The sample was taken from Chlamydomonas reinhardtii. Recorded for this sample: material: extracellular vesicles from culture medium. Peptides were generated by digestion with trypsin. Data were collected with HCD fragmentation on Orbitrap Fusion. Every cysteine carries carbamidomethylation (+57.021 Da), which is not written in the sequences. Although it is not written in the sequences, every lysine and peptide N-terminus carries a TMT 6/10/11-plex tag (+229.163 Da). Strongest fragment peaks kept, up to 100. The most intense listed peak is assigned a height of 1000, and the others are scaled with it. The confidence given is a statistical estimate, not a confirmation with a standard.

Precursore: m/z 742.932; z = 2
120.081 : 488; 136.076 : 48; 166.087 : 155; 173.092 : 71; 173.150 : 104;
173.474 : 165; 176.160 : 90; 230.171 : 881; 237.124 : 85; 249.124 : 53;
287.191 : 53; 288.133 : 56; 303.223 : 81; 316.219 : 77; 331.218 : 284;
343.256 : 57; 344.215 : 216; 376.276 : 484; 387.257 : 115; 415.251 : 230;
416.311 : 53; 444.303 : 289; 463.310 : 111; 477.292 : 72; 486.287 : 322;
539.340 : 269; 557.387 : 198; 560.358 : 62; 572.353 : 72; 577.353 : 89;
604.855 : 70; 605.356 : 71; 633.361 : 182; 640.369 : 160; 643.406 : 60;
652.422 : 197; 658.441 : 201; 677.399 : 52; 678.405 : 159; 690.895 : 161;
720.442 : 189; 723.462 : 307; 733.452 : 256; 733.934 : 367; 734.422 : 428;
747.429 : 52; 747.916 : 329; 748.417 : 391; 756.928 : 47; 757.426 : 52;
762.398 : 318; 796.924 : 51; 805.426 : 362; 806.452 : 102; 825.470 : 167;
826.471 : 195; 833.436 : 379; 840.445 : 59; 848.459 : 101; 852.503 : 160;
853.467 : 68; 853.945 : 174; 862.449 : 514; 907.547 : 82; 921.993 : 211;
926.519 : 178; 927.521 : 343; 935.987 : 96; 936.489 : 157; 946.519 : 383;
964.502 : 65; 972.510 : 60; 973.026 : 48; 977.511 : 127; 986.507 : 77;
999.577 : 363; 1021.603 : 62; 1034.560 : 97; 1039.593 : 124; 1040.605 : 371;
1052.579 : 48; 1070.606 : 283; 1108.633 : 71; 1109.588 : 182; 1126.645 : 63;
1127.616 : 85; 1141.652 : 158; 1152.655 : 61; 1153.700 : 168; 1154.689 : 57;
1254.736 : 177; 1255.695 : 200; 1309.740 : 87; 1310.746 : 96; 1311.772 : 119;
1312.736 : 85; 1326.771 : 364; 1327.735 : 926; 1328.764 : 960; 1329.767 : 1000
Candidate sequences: {"NAAFEALYK": 0.99}
Chemical formula: C64[13C]8H111N13[15N]2O18; Monoisotopic mass: 1483.8441 Da; Intensity explained: 35%; Source protein: Uncharacterized protein (CHLRE_17g744147v5, A0A2K3CS00); Measured neutral mass: 1483.849 Da
Labelled peaks: Imm-F at 120.081, Imm-Y at 136.076, tag ion at 230.171, a1 at 316.219, b1 at 344.215, y1 at 376.276, a2 at 387.257, b2 at 415.251, b3 at 486.287, y2 at 539.340, b4 at 633.361, y3 at 652.422, y4 at 723.462, precursor-18^2+ at 733.934, precursor-17^2+ at 734.422, b5 at 762.398, b6 at 833.436, y5 at 852.503, b7 at 946.519, y6 at 999.577, y7 at 1070.606, b8 at 1109.588, y8 at 1141.652